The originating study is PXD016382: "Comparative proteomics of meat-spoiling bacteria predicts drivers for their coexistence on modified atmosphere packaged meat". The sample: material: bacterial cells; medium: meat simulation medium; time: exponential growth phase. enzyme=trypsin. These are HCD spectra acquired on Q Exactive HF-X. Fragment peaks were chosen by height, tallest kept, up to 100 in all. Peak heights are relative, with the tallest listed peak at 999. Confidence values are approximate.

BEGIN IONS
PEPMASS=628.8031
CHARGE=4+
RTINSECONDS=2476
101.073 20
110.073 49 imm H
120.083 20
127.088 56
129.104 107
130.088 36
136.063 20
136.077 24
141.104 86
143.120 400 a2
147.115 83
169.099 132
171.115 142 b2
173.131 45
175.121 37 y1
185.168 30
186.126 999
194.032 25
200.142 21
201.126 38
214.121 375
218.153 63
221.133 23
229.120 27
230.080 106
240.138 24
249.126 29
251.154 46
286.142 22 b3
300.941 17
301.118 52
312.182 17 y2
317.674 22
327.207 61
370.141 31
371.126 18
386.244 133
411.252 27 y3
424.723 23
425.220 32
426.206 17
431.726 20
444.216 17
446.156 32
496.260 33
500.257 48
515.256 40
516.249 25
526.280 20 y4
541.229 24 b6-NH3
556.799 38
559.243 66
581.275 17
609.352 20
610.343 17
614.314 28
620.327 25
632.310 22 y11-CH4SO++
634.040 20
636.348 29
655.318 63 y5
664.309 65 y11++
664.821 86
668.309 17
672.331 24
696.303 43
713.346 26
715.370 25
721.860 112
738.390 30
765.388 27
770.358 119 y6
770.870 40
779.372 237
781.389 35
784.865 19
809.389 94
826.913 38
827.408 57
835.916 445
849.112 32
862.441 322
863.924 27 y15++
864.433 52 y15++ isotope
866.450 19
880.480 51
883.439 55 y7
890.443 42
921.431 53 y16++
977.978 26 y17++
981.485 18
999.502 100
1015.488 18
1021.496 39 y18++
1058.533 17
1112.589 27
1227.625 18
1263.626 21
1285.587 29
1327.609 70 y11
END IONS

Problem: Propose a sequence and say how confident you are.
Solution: AVDNASIDGDKVPEAM[Oxidation]IDEDVHR, probability 99%
Further peaks fit a co-eluting peptide: NVLDNTDIHPESYPAAK [z=3] - y1 147.115, b2 214.121, y2 218.153, b3 327.207, y4 386.244, y6 636.348, y7 765.388, y8 862.441, y9 999.502, y10 1112.589